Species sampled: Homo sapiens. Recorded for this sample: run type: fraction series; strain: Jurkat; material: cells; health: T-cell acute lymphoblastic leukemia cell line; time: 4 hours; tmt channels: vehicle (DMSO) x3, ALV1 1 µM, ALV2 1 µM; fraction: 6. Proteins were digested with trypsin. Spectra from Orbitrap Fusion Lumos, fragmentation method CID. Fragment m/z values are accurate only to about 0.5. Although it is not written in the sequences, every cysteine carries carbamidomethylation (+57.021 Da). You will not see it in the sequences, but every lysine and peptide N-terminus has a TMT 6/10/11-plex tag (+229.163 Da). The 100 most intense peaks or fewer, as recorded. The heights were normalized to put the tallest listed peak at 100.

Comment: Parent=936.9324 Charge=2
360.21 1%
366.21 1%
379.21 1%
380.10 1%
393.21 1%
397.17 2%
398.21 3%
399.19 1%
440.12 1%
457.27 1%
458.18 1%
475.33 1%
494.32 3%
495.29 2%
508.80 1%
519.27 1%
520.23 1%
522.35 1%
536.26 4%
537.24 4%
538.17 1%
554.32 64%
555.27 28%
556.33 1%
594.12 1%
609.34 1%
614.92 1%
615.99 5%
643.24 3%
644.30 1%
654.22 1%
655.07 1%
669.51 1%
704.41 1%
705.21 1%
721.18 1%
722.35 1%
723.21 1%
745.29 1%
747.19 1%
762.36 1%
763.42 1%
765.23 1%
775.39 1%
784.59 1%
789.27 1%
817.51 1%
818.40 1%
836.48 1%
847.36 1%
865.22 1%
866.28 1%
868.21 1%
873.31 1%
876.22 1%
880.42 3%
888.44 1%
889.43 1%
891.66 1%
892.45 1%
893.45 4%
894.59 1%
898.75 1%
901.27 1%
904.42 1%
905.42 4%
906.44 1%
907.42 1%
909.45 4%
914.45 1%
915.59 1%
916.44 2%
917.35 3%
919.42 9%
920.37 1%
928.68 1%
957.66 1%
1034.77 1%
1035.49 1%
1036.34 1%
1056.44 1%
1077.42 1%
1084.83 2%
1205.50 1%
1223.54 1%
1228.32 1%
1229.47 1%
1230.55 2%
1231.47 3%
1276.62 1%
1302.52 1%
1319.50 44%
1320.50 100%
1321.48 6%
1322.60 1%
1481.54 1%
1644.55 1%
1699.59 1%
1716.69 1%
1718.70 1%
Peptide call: YTCYVCQDPPGQR, probability 0.70
Neutral mass: 1871.850 Da
Peak labels:
m/z 494.32: b_2
m/z 536.26: y_5-H2O
m/z 554.32: y_5
m/z 555.27: y_5 iso1
m/z 1319.50: b_8